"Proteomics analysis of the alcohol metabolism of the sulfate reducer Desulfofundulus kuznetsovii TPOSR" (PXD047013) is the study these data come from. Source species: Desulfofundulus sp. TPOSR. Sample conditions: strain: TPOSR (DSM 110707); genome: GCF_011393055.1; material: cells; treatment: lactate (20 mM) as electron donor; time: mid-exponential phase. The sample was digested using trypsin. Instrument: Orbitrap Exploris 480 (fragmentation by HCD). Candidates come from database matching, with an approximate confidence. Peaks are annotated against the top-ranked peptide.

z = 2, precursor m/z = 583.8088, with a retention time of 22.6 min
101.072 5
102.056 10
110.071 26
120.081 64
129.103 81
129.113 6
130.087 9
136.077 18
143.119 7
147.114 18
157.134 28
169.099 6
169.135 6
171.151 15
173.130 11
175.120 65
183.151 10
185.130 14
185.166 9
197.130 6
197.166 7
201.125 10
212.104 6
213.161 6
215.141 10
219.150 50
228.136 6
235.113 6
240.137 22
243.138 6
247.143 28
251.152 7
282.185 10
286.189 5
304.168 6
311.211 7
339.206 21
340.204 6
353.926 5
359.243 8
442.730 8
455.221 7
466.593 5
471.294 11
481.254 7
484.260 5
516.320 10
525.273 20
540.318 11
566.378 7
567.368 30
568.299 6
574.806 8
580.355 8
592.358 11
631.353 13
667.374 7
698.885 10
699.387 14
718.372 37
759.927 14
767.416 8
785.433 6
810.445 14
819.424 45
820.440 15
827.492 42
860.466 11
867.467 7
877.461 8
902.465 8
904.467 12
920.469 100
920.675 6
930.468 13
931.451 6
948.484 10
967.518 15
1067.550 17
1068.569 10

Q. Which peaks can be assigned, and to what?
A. y1 at 175.120, y4 at 516.320, y5 at 631.353, y6 at 718.372, y7 at 819.424, y8 at 920.469, y9 at 1067.550, b2 at 247.143, y8-H2O at 902.465, y9-H2O^2+ at 525.273, a2 at 219.150, precursor-H2O^2+ at 574.806, imm(E) at 102.056, imm(F) at 120.081, imm(R) at 129.113

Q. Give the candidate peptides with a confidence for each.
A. VFTTSDEVLR
Certainty: 99%

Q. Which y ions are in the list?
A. y1, y4, y5, y6, y7, y8 and y9.

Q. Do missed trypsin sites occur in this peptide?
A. No site was missed.

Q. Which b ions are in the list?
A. b2.